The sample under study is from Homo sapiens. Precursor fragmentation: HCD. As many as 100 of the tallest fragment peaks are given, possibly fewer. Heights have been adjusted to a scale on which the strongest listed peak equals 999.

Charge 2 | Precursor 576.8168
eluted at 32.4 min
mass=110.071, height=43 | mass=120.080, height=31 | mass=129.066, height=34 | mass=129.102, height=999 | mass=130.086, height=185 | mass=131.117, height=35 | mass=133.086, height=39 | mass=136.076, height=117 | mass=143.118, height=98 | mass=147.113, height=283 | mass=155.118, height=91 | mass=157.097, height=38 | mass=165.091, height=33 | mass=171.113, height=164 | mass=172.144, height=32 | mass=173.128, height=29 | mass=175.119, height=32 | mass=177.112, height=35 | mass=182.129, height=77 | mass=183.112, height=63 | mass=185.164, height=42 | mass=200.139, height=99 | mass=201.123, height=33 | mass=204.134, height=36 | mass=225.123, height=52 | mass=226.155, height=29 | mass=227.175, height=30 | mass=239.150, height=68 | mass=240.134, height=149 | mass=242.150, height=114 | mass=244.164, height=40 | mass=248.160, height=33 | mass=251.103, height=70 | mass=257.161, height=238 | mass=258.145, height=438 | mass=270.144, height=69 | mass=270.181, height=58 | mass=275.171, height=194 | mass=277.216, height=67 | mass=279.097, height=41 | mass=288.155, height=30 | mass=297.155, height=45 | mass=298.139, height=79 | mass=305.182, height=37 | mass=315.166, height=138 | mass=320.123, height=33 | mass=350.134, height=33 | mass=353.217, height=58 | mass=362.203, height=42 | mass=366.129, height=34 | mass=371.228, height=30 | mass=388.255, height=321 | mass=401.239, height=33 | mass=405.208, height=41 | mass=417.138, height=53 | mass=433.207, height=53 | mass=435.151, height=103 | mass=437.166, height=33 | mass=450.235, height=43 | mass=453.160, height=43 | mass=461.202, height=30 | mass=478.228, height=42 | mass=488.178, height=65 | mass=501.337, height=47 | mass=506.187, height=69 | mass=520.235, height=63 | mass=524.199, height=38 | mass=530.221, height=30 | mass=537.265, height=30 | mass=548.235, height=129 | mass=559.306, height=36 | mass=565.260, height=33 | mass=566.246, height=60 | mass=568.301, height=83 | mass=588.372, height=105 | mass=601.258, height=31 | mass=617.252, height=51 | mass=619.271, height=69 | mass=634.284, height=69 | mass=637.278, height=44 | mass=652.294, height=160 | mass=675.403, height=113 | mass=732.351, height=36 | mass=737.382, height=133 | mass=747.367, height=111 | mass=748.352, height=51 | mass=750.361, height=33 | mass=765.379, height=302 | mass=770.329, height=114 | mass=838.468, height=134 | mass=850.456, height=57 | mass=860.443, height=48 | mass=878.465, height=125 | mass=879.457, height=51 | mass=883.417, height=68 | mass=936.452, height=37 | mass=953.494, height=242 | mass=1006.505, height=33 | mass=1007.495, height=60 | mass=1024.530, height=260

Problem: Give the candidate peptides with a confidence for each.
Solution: KADYSSILQK
Match confidence: 99%

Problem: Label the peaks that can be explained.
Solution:
129.102  y1-H2O+
130.086  y1-NH3+
136.076  Y immonium
147.113  y1+
172.144  a2+
173.128  int. SI-CO
182.129  b2-H2O+
183.112  b2-NH3+
200.139  b2+
201.123  int. SI
227.175  int. IL
242.150  int. LQ
251.103  int. YS
257.161  y2-H2O+
258.145  y2-NH3+
270.144  int. SSI-H2O
275.171  y2+
279.097  int. DY
288.155  int. SSI
297.155  b3-H2O+
298.139  b3-NH3+
315.166  b3+
350.134  int. ADY
366.129  int. DYS
371.228  y3-NH3+
388.255  y3+
401.239  int. SSIL
437.166  int. ADYS
450.235  a4+
453.160  int. DYSS
461.202  b4-NH3+
478.228  b4+
501.337  y4+
537.265  a5+
548.235  b5-NH3+
565.260  b5+
568.301  precursor-NH3++
588.372  y5+
634.284  b6-H2O+
652.294  b6+
675.403  y6+
737.382  a7+
747.367  b7-H2O+
748.352  b7-NH3+
765.379  b7+
838.468  y7+
860.443  b8-H2O+
878.465  b8+
953.494  y8+
1007.495  y9-NH3+
1024.530  y9+

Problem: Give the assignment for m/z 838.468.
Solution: m/z 838.468 is y7+: the last 7 residues (YSSILQK), charge 1+.

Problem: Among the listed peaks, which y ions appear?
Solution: y1, y2, y3, y4, y5, y6, y7, y8 and y9.

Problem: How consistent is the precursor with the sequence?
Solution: m/z (calc) = 576.8166; error = +0.4 ppm.

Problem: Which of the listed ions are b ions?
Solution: b2, b3, b4, b5, b6, b7 and b8.